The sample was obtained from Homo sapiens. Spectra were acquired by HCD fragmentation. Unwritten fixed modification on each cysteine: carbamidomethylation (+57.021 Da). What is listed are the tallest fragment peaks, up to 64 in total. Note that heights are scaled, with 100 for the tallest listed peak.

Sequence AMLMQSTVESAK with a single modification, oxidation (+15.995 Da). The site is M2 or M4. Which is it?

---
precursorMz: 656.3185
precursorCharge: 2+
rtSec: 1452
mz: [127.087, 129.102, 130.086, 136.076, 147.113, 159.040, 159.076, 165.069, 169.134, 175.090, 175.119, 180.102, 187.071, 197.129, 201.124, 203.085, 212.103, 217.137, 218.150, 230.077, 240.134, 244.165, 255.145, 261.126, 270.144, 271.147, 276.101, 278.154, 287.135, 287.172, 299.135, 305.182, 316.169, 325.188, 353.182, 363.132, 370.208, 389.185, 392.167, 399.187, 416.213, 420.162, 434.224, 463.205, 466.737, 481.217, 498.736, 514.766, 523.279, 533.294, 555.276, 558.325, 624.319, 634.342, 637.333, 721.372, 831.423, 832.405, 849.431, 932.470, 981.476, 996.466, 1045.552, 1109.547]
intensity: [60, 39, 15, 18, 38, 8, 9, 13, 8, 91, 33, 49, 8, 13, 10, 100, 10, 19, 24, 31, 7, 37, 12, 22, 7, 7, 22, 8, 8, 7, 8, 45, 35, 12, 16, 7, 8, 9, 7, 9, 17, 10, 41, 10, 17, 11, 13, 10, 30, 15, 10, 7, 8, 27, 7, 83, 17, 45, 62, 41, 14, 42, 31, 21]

The ion evidence from b2 at 203.085, b3 at 316.169 and y9 at 996.466 matches a modified M4 and not a modification on M2. The site is M4, that is, AMLM[Oxidation]QSTVESAK.

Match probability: 99%
Marked peaks: 129.102 y1-H2O; 130.086 y1-NH3; 147.113 y1; 159.076 internal SA; 175.090 a2; 201.124 y2-NH3; 203.085 b2; 218.150 y2; 261.126 internal LM[Oxidation]; 276.101 internal M[Oxidation]Q; 287.172 y3-H2O; 305.182 y3; 316.169 b3; 363.132 internal M[Oxidation]QS; 389.185 internal LM[Oxidation]Q; 392.167 internal MLM[Oxidation]; 416.213 y4-H2O; 434.224 y4; 463.205 b4; 466.737 y9-CH4SO^2; 498.736 y9^2; 523.279 y10-CH4SO^2; 533.294 y5; 555.276 y10^2; 624.319 p-CH4SO^2; 634.342 y6; 721.372 y7; 831.423 y8-H2O; 832.405 y8-NH3; 849.431 y8; 932.470 y9-CH4SO; 996.466 y9; 1045.552 y10-CH4SO; 1109.547 y10